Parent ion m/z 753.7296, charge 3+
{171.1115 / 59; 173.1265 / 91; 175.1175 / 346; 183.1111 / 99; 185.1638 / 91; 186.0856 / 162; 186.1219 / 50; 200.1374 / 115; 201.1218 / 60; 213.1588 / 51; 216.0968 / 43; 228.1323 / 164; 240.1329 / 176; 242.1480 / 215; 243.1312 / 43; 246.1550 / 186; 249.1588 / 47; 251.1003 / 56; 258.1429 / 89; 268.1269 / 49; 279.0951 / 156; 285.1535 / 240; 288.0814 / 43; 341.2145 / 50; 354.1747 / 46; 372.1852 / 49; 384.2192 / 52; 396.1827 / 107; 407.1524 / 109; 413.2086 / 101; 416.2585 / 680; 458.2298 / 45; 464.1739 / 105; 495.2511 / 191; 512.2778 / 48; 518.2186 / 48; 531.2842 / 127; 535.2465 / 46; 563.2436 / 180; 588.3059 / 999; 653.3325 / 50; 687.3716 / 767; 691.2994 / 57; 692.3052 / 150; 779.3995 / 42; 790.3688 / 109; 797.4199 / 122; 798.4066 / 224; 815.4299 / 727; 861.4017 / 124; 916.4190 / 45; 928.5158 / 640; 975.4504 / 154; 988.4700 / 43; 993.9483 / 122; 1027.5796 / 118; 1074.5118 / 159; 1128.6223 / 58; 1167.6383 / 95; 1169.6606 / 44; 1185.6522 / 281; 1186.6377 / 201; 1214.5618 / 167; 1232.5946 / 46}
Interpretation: YDQGVQVANVGTVLQVGDGIAR - 99%
Modified residues: none
Molecular formula: C97H159N29O33
Monoisotopic mass: 2258.1655 Da
Error: +0.6 ppm
Bonds covered: 19 of 21
Observed mass: 2258.167 Da
Fragment matches: y(1) = 175.12; y(2) = 246.16; y(4) = 416.26; y(5) = 531.28; y(6) = 588.31; y(7) = 687.37; y(8) = 815.43; y(9) = 928.52; y(10) = 1027.58; y(11) = 1128.62; y(12) = 1185.65; b(2) = 279.10; b(3) = 407.15; b(4) = 464.17; b(5) = 563.24; b(6) = 691.30; b(7) = 790.37; b(8) = 861.40; b(9) = 975.45; b(10) = 1074.51; y(8)-H2O = 797.42; y(8)-NH3 = 798.41; y(12)-H2O = 1167.64; b(12)-H2O = 1214.56; a(2) = 251.10; a(5) = 535.25; internal VA = 171.11; internal TV-CO = 173.13; internal TV-H2O = 183.11; internal VL-CO = 185.16; internal QG = 186.09; internal VQ-CO = 200.14; internal TV = 201.12; internal VL = 213.16; internal VQ = 228.13; internal VGT-H2O = 240.13; internal LQ = 242.15; internal VGT = 258.14; internal QGV = 285.15; internal VLQ = 341.21; internal NVGT = 372.19; internal GVQV = 384.22; internal QGVQ = 413.21

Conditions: enzyme=trypsin. Mass spectrometer used: Q Exactive.